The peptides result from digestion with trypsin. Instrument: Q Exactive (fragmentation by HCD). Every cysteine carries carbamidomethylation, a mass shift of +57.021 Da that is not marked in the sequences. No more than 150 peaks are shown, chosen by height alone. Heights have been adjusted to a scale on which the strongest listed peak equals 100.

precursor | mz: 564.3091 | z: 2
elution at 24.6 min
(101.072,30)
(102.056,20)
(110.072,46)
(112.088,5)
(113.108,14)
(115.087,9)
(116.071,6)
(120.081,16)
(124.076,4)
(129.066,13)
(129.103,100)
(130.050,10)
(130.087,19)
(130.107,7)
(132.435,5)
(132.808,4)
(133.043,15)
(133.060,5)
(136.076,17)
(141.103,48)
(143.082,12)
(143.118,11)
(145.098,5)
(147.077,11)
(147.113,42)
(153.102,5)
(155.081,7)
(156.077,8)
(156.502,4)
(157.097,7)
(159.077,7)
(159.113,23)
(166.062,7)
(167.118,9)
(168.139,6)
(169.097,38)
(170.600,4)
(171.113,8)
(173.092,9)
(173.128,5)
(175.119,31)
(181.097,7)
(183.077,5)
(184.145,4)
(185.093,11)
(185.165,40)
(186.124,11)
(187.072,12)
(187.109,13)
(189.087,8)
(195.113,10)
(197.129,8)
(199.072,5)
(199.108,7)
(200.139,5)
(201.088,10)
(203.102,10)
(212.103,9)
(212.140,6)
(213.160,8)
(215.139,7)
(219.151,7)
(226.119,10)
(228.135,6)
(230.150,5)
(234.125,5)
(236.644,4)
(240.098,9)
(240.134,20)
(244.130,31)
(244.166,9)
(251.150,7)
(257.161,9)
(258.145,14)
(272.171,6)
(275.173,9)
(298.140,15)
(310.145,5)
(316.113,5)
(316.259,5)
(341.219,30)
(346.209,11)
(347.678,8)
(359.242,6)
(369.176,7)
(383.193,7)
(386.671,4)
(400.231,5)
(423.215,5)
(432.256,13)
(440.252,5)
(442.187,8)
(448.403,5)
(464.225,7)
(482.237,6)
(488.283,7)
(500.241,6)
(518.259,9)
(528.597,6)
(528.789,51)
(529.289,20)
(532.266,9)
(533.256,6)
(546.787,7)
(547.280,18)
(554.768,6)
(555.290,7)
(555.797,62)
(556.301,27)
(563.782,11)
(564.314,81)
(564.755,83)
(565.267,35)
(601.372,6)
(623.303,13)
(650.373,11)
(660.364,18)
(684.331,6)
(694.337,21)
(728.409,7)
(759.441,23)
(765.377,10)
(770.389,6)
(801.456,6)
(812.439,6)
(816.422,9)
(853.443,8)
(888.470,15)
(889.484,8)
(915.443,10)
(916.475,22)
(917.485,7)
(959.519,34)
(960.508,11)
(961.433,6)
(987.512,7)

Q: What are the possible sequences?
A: APAEVIDKER (prob. 99%)

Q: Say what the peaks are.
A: 102.056 is imm. E | 112.088 is imm. R-NH3 | 141.103 is a2 | 169.097 is b2 | 175.119 is y1 | 212.140 is a3 | 240.134 is b3 | 298.140 is internal-PAE | 369.176 is b4 | 432.256 is y3 | 528.789 is y9^2 | 529.289 is y9^2+i | 547.280 is y4 | 555.797 is p-NH3^2 | 556.301 is p-NH3^2+i | 660.364 is y5 | 759.441 is y6 | 888.470 is y7 | 959.519 is y8